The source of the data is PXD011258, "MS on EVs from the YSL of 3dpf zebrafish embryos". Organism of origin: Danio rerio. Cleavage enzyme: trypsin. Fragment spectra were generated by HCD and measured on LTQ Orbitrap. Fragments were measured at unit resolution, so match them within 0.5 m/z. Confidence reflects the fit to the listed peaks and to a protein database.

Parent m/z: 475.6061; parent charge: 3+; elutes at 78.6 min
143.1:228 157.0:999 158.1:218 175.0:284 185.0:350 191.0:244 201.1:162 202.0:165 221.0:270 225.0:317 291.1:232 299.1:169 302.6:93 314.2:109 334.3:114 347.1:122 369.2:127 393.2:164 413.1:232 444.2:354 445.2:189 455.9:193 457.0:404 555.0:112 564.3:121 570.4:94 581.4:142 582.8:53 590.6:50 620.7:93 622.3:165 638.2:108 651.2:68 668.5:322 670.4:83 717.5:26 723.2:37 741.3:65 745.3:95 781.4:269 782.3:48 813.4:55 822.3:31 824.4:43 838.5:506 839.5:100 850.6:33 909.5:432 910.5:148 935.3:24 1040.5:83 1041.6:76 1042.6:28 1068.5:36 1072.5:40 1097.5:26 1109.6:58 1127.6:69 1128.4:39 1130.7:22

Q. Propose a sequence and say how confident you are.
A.
#1 AILSMAGLSHGVIR, firm, 99%

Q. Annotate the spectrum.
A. a_2 or y_1-H2O = 157.0 | y_1 = 175.0 | b_2 = 185.0 | y_5 2+ = 291.1 | y_3-H2O = 369.2 | y_4 = 444.2 | y_11 2+ or y_5-NH3 = 564.3 | y_5 = 581.4 | y_12 2+ = 620.7 | y_6 = 668.5 | y_7 = 781.4 | y_7 M+1 = 782.3 | y_8 = 838.5 | y_8 M+1 = 839.5 | y_9 = 909.5 | y_9 M+1 = 910.5 | y_10 = 1040.5 | y_11 = 1127.6

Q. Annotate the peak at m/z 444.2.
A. Peak at m/z 444.2, assigned y_4: the last 4 residues (GVIR), charge 1+.

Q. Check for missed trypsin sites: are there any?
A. None were missed.

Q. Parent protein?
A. Disco-interacting protein 2 homolog B-A (dip2ba, Q6NVJ5), residues 696 to 709.